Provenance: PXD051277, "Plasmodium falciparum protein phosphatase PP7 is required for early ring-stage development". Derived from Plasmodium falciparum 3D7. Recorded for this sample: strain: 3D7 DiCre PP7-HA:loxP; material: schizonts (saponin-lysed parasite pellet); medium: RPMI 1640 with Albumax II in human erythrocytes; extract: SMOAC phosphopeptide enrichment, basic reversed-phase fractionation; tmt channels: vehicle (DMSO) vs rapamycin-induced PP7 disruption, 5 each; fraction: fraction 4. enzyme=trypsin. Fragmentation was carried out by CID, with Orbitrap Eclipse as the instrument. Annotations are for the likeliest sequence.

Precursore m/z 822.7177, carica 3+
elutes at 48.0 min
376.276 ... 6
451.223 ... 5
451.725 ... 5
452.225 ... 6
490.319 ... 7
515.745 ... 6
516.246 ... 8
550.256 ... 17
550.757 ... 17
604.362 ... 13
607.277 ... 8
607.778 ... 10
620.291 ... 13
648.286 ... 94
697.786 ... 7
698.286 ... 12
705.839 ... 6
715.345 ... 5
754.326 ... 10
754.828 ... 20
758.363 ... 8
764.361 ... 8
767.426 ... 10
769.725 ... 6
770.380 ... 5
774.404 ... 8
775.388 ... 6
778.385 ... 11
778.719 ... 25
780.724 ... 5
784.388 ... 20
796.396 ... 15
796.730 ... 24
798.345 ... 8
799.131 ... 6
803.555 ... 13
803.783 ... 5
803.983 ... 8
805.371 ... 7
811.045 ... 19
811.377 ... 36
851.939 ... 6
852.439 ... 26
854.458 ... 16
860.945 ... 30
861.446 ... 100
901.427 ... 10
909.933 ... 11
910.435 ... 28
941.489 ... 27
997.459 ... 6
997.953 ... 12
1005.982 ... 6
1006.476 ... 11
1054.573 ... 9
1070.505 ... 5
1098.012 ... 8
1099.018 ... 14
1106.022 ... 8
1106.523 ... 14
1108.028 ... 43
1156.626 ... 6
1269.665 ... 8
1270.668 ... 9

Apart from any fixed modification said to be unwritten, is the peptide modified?
Yes. To be listed: a TMT 6/10/11-plex tag on the N-terminus, carbamidomethylation on C2, phosphorylation on S7 and a TMT 6/10/11-plex tag on K16.

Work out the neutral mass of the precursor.
Taking the proton mass 1.00728 off the m/z and then multiplying by 3 gives 2465.131 Da.

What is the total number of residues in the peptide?
Residues: 16.

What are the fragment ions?
m/z 376.276: y_1+
m/z 451.223: b_5++
m/z 451.725: b_5++ 13C
m/z 452.225: b_5++ 13C2
m/z 490.319: y_2+
m/z 515.745: b_6++
m/z 550.256: b_7-H3PO4++
m/z 550.757: b_7-H3PO4++ 13C
m/z 604.362: y_3+
m/z 607.277: b_8-H3PO4++
m/z 607.778: b_8-H3PO4++ 13C
m/z 620.291: a_3+
m/z 648.286: b_3+
m/z 697.786: b_9-H2O++
m/z 698.286: b_9-H2O++ 13C
m/z 754.326: b_10-H2O++
m/z 767.426: y_4+
m/z 854.458: y_5+
m/z 860.945: y_13-H3PO4++
m/z 909.933: y_13++
m/z 941.489: y_6+
m/z 1054.573: y_7+
m/z 1269.665: y_9+
m/z 1270.668: y_9+ 13C

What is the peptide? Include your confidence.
{"(tmt)-EC(cam)EPRES(ph)NTLSSYNNK(tmt)": 0.99}

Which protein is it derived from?
NE-rich protein (PF3D7_0723800, Q8IBL5), residues 1274 to 1289.

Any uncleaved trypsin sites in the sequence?
After R5; 1 in total.